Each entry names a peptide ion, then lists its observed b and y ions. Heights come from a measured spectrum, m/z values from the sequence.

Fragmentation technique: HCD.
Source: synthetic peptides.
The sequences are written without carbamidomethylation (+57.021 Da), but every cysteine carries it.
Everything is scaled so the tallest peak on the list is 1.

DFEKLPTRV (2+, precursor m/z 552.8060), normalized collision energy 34
mass=236.648;height=0.01 y4^2+
mass=263.103;height=0.34 b2
mass=274.187;height=0.02 y2
mass=357.237;height=0.09 y6^2+
mass=375.235;height=0.03 y3
mass=392.145;height=0.11 b3
mass=421.758;height=0.05 y7^2+
mass=472.288;height=1.00 y4
mass=494.267;height=0.04 b8^2+
mass=495.293;height=0.10 y8^2+
mass=520.240;height=0.03 b4
mass=585.372;height=0.44 y5
mass=633.324;height=0.09 b5
mass=713.467;height=0.21 y6
mass=842.509;height=0.13 y7

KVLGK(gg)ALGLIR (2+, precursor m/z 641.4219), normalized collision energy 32
mass=175.119;height=0.21 y1
mass=228.171;height=0.08 b2
mass=288.203;height=0.04 y2
mass=341.255;height=0.07 b3
mass=442.787;height=0.06 y7^2+
mass=458.309;height=0.15 y4
mass=527.840;height=0.13 y9^2+
mass=571.393;height=0.13 y5
mass=642.430;height=0.31 y6
mass=824.535;height=0.04 b7
mass=884.568;height=0.12 y7
mass=941.589;height=0.64 y8
mass=1054.673;height=1.00 y9
mass=1107.725;height=0.04 b10
mass=1153.742;height=0.27 y10

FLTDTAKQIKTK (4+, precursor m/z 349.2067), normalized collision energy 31
mass=147.113;height=0.46 y1
mass=248.160;height=0.53 y2
mass=261.160;height=0.11 b2
mass=306.531;height=0.10 y8^3+
mass=309.203;height=0.06 y5^2+
mass=373.250;height=0.22 y6^2+
mass=376.255;height=0.22 y3
mass=378.556;height=0.07 y10^3+
mass=408.769;height=0.34 y7^2+
mass=459.293;height=0.73 y8^2+
mass=489.340;height=0.23 y4
mass=516.806;height=0.62 y9^2+
mass=567.330;height=1.00 y10^2+
mass=617.398;height=0.28 y5
mass=745.493;height=0.25 y6
mass=816.530;height=0.16 y7